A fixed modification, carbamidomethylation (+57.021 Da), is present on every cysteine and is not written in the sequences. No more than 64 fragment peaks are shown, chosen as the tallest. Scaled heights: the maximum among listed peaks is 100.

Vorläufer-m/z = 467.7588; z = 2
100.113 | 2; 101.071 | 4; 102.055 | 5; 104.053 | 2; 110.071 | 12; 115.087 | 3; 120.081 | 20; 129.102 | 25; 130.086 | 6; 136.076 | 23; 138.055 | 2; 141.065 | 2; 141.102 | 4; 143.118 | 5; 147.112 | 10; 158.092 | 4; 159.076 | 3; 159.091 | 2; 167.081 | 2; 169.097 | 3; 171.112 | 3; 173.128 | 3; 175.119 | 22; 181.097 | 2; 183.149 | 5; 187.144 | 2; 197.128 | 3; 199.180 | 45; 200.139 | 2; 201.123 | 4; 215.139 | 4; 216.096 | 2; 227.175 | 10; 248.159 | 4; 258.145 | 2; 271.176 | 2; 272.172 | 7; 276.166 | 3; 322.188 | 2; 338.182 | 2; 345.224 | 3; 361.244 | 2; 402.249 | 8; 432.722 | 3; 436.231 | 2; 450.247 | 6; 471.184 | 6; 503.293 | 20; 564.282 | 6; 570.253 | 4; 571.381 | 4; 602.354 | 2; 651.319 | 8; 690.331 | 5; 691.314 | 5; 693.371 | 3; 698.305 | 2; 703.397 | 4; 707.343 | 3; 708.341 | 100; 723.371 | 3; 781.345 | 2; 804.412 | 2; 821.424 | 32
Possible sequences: {"ILGSNGAFR": "99%"}
Elemental formula: C41H67N13O12 | Calculated mass: 933.5032 Da | Mass error: -0.2 ppm | Backbone bonds with an ion: 7 of 8 | Residues the ladder does not order: G6-A7
Matched peaks:
100.113 | 2 = ?; 101.071 | 4 = ?; 102.055 | 5 = ?; 104.053 | 2 = ?; 110.071 | 12 = ?; 115.087 | 3 = ?; 120.081 | 20 = imm F; 129.102 | 25 = ?; 130.086 | 6 = ?; 136.076 | 23 = ?; 138.055 | 2 = ?; 141.065 | 2 = ?; 141.102 | 4 = ?; 143.118 | 5 = int. LG-CO; 147.112 | 10 = ?; 158.092 | 4 = y1-NH3; 159.076 | 3 = ?; 159.091 | 2 = ?; 167.081 | 2 = ?; 169.097 | 3 = ?; 171.112 | 3 = int. LG; 173.128 | 3 = ?; 175.119 | 22 = y1; 181.097 | 2 = ?; 183.149 | 5 = ?; 187.144 | 2 = ?; 197.128 | 3 = ?; 199.180 | 45 = a2; 200.139 | 2 = ?; 201.123 | 4 = ?; 215.139 | 4 = ?; 216.096 | 2 = ?; 227.175 | 10 = b2; 248.159 | 4 = ?; 258.145 | 2 = int. LGS; 271.176 | 2 = ?; 272.172 | 7 = ?; 276.166 | 3 = ?; 322.188 | 2 = y2; 338.182 | 2 = ?; 345.224 | 3 = ?; 361.244 | 2 = ?; 402.249 | 8 = ?; 432.722 | 3 = ?; 436.231 | 2 = ?; 450.247 | 6 = y4; 471.184 | 6 = ?; 503.293 | 20 = ?; 564.282 | 6 = y5; 570.253 | 4 = ?; 571.381 | 4 = ?; 602.354 | 2 = ?; 651.319 | 8 = y6; 690.331 | 5 = y7-H2O; 691.314 | 5 = y7-NH3; 693.371 | 3 = ?; 698.305 | 2 = ?; 703.397 | 4 = ?; 707.343 | 3 = ?; 708.341 | 100 = y7; 723.371 | 3 = ?; 781.345 | 2 = ?; 804.412 | 2 = ?; 821.424 | 32 = y8

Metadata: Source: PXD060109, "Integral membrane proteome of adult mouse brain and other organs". The sample analysed here came from Mus musculus. The proteins were cleaved with trypsin.